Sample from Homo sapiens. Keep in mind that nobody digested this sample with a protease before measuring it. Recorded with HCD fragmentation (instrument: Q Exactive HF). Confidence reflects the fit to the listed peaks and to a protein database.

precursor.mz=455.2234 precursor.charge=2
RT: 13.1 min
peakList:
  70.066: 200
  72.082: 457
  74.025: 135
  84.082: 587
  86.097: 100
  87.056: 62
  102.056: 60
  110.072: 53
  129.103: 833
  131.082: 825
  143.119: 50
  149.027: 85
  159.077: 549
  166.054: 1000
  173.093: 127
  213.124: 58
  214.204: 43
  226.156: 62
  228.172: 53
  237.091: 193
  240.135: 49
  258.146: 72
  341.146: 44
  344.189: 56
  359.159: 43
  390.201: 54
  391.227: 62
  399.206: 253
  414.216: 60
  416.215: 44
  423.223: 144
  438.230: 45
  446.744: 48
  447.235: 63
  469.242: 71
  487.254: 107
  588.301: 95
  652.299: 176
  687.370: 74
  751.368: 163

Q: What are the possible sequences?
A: SAVKEGTAM(ox) [99%]

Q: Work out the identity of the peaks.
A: 72.08 [imm. V], 84.08 [imm. K-NH3], 102.06 [imm. E], 131.08 [a2], 159.08 [b2], 166.05 [y1], 173.09 [y2-CH4SO], 228.17 [VK internal], 237.09 [y2], 240.14 [b3-H2O], 258.15 [b3], 359.16 [EGTA internal], 416.22 [KEGT internal], 423.22 [prec-CH4SO²⁺], 588.30 [y6-CH4SO], 652.30 [y6], 687.37 [y7-CH4SO], 751.37 [y7]

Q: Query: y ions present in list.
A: y1, y2, y6 and y7.

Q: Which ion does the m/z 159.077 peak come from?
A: At m/z 159.077: b2, corresponding to the first 2 residues (SA), charge 1+.

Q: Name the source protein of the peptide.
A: Protein bicaudal C homolog 1 (BICC1, Q9H694), residues 262 to 270.